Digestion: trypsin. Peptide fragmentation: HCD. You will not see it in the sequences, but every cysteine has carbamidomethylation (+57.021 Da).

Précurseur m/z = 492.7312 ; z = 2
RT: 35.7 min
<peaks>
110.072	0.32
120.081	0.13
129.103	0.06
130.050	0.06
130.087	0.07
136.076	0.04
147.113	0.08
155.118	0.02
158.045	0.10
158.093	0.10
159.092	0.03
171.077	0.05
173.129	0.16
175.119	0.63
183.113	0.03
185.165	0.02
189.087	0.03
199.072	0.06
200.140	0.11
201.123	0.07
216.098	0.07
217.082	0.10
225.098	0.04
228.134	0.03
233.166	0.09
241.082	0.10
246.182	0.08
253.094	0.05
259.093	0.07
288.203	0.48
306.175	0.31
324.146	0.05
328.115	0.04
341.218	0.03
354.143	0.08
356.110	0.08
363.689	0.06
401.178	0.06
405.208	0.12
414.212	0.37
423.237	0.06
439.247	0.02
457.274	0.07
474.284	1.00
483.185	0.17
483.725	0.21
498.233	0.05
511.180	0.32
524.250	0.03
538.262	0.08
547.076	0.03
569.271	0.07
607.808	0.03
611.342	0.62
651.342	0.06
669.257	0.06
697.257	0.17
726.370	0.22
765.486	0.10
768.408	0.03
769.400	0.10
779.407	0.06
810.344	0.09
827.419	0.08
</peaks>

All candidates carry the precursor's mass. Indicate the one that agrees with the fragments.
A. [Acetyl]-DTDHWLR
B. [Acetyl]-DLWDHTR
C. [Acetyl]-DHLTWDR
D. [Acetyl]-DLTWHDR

(A)
b and y ions with a match: 14 for A, 5 for B, 5 for C and 5 for D.

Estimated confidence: high, 99%
Peaks accounted for: 474.284 y3, 175.119 y1, 611.342 y4, 288.203 y2, 414.212 y6(2+), 511.180 b4, 110.072 imm(H), 306.175 y4(2+), 726.370 y5, 483.725 precursor-H2O(2+), 483.185 a4, 697.257 b5, 405.208 y6-H2O(2+), 158.045 b1, 217.082 int(TD), 241.082 b2-H2O, 158.093 y1-NH3, 810.344 b6, 354.143 int(TDH), 356.110 b3-H2O, 827.419 y6, 259.093 b2, 130.050 a1, 199.072 int(TD-H2O), 363.689 y5(2+), 253.094 int(DH), 324.146 int(HW), 225.098 int(DH-CO), 189.087 int(TD-CO), 159.092 imm(W)